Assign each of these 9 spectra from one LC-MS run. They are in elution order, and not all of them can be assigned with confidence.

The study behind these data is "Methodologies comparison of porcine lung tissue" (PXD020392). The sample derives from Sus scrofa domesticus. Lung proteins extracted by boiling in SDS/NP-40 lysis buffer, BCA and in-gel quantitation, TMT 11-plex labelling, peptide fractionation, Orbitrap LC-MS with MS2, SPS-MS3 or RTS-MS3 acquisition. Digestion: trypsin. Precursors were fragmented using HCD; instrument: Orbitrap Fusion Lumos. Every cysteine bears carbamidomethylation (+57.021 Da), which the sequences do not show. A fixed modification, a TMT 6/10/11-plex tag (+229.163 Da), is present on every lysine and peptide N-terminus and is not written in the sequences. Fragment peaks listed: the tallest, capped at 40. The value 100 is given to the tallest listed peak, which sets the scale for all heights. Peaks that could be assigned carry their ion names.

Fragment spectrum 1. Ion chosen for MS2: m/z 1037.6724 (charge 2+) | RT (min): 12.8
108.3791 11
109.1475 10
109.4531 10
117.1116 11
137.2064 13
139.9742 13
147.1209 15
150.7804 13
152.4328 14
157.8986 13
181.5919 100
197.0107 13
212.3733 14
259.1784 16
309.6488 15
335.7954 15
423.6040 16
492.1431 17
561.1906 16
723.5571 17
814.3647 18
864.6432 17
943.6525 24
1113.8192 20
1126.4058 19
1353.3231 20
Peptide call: no confident match
Measured neutral mass: 2073.330 Da

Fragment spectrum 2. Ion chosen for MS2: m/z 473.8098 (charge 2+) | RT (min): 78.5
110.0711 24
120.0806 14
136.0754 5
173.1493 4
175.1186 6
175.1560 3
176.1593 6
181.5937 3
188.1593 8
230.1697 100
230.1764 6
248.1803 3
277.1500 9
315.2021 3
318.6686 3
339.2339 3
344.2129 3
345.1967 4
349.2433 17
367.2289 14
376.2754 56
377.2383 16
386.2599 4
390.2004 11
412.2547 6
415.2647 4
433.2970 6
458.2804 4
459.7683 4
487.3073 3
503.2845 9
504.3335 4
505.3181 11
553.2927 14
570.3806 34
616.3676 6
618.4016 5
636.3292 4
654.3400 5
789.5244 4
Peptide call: unassigned
Measured neutral mass: 945.605 Da

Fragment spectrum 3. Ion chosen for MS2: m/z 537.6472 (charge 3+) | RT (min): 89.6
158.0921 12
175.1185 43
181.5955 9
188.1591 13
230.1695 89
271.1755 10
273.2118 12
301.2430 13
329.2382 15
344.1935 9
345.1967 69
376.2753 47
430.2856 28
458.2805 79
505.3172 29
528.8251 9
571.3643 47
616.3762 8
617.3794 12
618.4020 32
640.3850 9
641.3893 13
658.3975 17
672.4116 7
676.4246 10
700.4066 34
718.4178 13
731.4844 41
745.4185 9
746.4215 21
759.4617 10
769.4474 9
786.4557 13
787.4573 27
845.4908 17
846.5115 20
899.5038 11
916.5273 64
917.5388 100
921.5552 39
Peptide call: unknown
Measured neutral mass: 1609.920 Da
Several fragments fit a peptide of similar m/z: VELSQLR, 2+, precursor 537.33. Ions: y1 (175.1185); b2 (458.2805); b3 (571.3643); y5 (616.3762); b4 (658.3975); y6 (745.4185); b5 (786.4557)

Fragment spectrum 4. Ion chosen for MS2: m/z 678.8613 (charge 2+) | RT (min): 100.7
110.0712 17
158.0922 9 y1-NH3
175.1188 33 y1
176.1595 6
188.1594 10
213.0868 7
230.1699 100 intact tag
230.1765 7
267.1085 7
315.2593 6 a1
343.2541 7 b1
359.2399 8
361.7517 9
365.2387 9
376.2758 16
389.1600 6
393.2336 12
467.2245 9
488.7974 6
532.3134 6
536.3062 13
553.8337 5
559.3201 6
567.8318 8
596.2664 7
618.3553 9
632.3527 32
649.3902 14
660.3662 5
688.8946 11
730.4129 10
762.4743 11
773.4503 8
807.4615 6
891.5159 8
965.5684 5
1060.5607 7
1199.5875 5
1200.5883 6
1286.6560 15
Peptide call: LFSGATMASSR - 60% / none of these - 40%
Measured neutral mass: 1355.708 Da
Further peaks fit a co-eluting peptide: YKPESAELTAEAIR, 3+, precursor 679.39. Ions: y3 (359.2399); y5 (559.3201); y6 (660.3662); y7 (773.4503); y10 (1060.5607); y12 (1286.6560)

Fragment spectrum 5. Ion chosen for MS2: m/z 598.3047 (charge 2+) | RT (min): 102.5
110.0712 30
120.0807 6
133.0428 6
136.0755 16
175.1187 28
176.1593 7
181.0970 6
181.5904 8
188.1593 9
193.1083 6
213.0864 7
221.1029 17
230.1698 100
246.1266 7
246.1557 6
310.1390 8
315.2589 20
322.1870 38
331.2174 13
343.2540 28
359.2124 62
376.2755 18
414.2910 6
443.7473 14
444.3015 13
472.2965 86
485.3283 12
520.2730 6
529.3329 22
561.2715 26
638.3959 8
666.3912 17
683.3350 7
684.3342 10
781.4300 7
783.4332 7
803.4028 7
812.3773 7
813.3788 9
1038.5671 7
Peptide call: no peptide assigned
Measured neutral mass: 1194.595 Da

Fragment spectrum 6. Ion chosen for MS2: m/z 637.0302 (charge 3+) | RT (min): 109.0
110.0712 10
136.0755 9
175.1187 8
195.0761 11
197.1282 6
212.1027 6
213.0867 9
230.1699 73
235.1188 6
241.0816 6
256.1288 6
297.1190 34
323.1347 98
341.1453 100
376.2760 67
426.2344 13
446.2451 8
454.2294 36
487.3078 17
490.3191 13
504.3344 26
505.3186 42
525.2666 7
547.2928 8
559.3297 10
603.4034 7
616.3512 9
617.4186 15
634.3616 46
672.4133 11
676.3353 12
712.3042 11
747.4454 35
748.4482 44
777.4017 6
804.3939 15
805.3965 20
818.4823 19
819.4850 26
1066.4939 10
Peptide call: no peptide assigned
Measured neutral mass: 1908.069 Da

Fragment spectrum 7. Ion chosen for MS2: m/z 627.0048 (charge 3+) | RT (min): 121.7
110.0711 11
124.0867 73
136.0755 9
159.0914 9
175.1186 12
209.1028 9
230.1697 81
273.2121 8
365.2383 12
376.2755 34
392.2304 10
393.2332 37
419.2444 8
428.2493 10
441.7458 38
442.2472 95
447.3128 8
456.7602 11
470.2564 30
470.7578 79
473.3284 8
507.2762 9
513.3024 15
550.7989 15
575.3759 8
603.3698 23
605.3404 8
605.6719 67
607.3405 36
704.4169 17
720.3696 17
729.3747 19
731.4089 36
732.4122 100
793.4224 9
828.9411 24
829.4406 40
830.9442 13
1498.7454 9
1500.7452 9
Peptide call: no confident match
Measured neutral mass: 1877.993 Da

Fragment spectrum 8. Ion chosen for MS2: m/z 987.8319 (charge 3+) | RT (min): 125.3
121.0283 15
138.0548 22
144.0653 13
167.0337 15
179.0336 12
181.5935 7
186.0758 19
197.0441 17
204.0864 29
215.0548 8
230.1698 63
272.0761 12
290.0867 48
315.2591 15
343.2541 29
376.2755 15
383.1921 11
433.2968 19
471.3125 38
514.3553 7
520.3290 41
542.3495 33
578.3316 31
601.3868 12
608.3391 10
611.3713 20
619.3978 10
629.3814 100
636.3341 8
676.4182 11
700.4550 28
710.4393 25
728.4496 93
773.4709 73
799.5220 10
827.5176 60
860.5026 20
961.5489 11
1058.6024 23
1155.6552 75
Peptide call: none found
Measured neutral mass: 2960.474 Da

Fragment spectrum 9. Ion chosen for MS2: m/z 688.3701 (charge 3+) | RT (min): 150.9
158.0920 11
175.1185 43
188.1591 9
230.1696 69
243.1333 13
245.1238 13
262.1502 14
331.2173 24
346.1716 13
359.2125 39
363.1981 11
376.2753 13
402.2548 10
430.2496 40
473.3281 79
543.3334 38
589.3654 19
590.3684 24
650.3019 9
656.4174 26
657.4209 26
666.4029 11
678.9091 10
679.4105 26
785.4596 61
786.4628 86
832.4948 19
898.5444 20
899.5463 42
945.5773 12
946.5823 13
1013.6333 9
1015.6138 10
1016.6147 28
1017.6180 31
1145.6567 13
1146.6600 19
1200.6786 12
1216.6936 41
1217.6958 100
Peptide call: not identified
Measured neutral mass: 2062.088 Da
Several fragments fit a peptide of similar m/z: EAILELITSR, 2+, precursor 687.41. Ions: y1 (175.1185); y2 (262.1502); y3 (363.1981); b2 (430.2496); b3 (543.3334); y5 (589.3654); b4 (656.4174); b5 (785.4596); b6 (898.5444); y9 (1015.6138)